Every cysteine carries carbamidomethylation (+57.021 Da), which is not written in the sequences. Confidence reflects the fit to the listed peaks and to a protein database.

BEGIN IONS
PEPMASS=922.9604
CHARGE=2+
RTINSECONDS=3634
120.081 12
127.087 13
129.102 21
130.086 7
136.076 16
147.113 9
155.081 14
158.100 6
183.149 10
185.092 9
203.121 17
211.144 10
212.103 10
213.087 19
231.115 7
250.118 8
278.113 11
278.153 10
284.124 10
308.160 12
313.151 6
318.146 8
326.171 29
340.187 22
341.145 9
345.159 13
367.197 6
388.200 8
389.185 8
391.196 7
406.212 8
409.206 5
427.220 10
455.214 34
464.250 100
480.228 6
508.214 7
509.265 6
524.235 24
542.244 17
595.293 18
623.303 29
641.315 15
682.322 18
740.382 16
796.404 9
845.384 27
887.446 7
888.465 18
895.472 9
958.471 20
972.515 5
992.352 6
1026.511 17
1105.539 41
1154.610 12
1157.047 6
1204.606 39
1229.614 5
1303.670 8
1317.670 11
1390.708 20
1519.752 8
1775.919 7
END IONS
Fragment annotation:
- 147.113: y1
- 367.197: y3
- 464.250: y4
- 595.293: y5
- 682.322: y6
- 845.384: y7
- 958.471: y8
- 1105.539: y9
- 1204.606: y10
- 1303.670: y11
- 1390.708: y12
- 1519.752: y13
- 213.087: b2
- 326.171: b3
- 455.214: b4
- 542.244: b5
- 641.315: b6
- 740.382: b7
- 887.446: b8
- 129.102: y1-H2O
- 130.086: y1-NH3
- 308.160: b3-H2O
- 524.235: b5-H2O
- 623.303: b6-H2O
- 185.092: a2
- 427.220: a4
- 127.087: int(PG-CO)
- 155.081: int(PG)
- 183.149: int(PL-CO)
- 211.144: int(PL)
- 318.146: int(PGY)
- 340.187: int(PLE)
- 120.081: immonium F
- 136.076: immonium Y
Top candidate: DPLESVVFIYSMPGYK - 99%
PTMs: none
Theoretical neutral mass: 1843.9066 Da
Intensity explained: 71%
Protein: Twinfilin-2 (TWF2, Q6IBS0)
Protein positions: 248-263
Taxon: Homo sapiens
Observed mass: 1843.906 Da
Order not fixed by the main ion series: D1-P2, G14-Y15

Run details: The origin of the sample is Homo sapiens. Frag. method: HCD.